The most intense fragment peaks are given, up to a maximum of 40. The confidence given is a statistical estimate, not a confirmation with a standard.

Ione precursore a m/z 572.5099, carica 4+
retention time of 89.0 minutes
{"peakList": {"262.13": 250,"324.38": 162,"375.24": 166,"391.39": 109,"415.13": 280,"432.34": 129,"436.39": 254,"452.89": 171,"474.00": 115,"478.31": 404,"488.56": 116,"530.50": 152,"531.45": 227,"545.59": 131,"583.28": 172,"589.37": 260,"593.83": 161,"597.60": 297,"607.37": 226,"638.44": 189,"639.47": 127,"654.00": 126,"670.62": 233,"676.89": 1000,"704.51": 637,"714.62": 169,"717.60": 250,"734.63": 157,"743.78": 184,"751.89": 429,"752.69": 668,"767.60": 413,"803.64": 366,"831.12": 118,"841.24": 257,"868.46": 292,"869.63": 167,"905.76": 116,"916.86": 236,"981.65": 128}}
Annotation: {"262.13": "y2+", "391.39": "y3+", "415.13": "b4-H2O+", "436.39": "b12+++", "478.31": "y4+", "589.37": "y5-H2O+", "597.60": "b11++", "607.37": "y5+", "654.00": "b12++", "767.60": "b15++", "831.12": "y15++", "841.24": "b16++", "868.46": "y8+", "869.63": "y8+ M+1", "905.76": "b17++", "981.65": "y9+"}
Proposed peptide: M[+15.9949]LDGGHGAWDHLLGGFESESR (almost certain)
Molecular formula: C98H143N29O33S | Monoisotopic mass: 2286.0124 Da | Share of listed intensity explained: 37% | Backbone bonds with an ion: 9 of 20 | Stretches of unproven order: M1-H6, G7-H11, S20-R21

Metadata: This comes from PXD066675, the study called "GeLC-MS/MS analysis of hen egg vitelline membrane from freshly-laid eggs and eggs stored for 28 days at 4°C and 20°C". Taxon: Gallus gallus. Recorded for this sample: strain: Lohmann Tradition laying hens; material: egg vitelline membrane; time: 28 days storage; treatment: storage at 4 °C. The enzyme used for digestion was trypsin. Data acquired on LTQ Orbitrap Velos. Low-resolution MS/MS; allow 0.5 m/z on fragment masses.